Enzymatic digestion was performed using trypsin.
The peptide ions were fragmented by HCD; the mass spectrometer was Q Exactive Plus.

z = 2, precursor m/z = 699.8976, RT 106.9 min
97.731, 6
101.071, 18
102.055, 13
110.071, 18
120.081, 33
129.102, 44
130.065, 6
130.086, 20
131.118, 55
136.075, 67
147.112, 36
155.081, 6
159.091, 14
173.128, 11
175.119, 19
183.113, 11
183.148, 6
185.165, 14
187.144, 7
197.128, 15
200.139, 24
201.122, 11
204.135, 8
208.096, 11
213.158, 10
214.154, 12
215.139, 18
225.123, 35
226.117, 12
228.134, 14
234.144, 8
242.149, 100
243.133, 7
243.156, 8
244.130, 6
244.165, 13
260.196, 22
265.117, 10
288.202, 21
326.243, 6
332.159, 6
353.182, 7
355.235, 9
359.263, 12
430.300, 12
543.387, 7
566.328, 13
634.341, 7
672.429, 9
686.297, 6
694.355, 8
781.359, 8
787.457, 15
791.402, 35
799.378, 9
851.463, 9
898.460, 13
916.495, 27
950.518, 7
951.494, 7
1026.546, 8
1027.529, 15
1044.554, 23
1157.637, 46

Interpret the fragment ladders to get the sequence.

Precursor record: m/z 699.8976 | charge 2+ | neutral mass 1397.781 Da.

From a start of water plus a proton (19.018), the y ions read from the C-terminal end:
y1 147.112: +128.094 = K
y2 260.196: +113.084 = L/I
y3 359.263: +99.067 = V
y4 430.300: +71.037 = A
y5 543.387: +113.087 = L/I
y6 672.429: +129.042 = E
y7 787.457: +115.028 = D
y8 916.495: +129.038 = E
y9 1044.554: +128.059 = Q
y10 1157.637: +113.083 = L/I
The whole peptide (MH+) lies 241.15 above the last y ion, matching perhaps L/I + Q (order unknown)

b series, read from the N-terminus, starting from a proton (1.007):
b2 242.149: +241.142 = perhaps L/I + Q (order unknown)
b3 355.235: +113.086 = L/I

What the steps support is <241.142>LQEDELAVLK; they leave the rest open. L = Leu or Ile.

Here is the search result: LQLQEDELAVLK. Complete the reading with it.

241.142: LQ, 241.143 by calculation
Its calculated mass is 1397.777 Da, and the precursor gives 1397.781.

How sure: 0.99
Annotated peaks:
147.112: y1
260.196: y2
359.263: y3
430.300: y4
543.387: y5
672.429: y6
787.457: y7
916.495: y8
1044.554: y9
1157.637: y10
242.149: b2
355.235: b3
129.102: y1-H2O
130.086: y1-NH3
1026.546: y9-H2O
1027.529: y9-NH3
634.341: y11-H2O++
225.123: b2-NH3
214.154: a2
101.071: imm(Q)
102.055: imm(E)